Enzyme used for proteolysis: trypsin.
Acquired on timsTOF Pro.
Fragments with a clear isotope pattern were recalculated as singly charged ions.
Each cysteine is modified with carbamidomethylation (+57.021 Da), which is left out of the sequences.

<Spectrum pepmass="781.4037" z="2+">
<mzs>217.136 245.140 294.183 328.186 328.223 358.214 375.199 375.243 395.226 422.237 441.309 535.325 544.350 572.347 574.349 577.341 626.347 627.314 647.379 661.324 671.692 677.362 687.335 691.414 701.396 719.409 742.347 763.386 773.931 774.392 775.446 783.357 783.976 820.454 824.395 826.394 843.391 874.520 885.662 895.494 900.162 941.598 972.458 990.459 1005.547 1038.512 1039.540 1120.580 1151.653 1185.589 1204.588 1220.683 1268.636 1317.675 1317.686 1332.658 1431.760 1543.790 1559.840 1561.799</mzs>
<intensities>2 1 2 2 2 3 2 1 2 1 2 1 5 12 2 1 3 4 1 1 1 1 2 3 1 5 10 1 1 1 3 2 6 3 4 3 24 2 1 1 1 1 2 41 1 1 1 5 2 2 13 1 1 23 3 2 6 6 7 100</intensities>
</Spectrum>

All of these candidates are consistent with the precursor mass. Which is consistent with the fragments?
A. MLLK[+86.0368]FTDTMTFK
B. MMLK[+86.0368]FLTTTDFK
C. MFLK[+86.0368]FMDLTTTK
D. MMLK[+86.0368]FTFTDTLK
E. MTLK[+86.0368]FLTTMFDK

A

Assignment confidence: fairly confident
Assigned peaks: prec (1561.80), y8 (990.46), y7 (843.39), y10 (1317.68), y9 (1204.59), b4 (572.35), y6 (742.35), b5 (719.41), a4 (544.35), y5 (627.31), b3 (358.21), b6 (820.45), y3 (395.23), int LK[+86.0368] (328.22), int LLK[+86.0368] (441.31), y2 (294.18), a2 (217.14), y8-H2O (972.46), b10 (1268.64), b5-H2O (701.40)